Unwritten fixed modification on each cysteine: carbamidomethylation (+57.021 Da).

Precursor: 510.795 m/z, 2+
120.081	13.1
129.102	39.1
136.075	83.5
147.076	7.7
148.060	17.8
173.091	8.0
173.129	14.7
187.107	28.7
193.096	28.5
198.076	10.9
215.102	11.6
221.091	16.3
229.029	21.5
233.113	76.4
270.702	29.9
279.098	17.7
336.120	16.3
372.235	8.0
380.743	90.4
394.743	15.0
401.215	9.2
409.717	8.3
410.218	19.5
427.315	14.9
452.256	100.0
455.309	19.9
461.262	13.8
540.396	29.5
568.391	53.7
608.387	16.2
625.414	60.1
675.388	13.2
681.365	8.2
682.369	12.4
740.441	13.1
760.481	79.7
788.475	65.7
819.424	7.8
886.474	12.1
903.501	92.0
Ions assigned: y2 +DV = 233.113, b4 = 455.309, b5 +I = 568.391, b6 +G = 625.414, b7 +Y = 788.475, b7^2 = 394.743, b8 +D = 903.501, b8^2 = 452.256, y2-H2O = 215.102, b6-NH3 = 608.387, b8-NH3 = 886.474, a4 = 427.315, a5 = 540.396, a7 = 760.481, internal GY-CO = 193.096, internal GY = 221.091, internal YD = 279.098, internal GYD = 336.120, Imm-Y = 136.075
Top hit: KRGIIGYDV - confident, 99%
Molecular formula: C46H77N13O13; Calculated monoisotopic mass: 1019.5764 Da; Explained intensity: 67%; Bond coverage: 5 of 8; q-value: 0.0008; Source protein: ATP synthase F(0) complex subunit g, mitochondrial (ATP5MG, O75964); Residues whose order the peaks leave open: K1-I4

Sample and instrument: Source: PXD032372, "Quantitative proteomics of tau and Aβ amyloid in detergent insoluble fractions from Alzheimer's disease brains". The sample originates from Homo sapiens. The sample: material: frontal cortex; clinical group: Alzheimer's disease. The digest was prepared with Lys-N. MS instrument: Orbitrap Eclipse | fragmentation: HCD.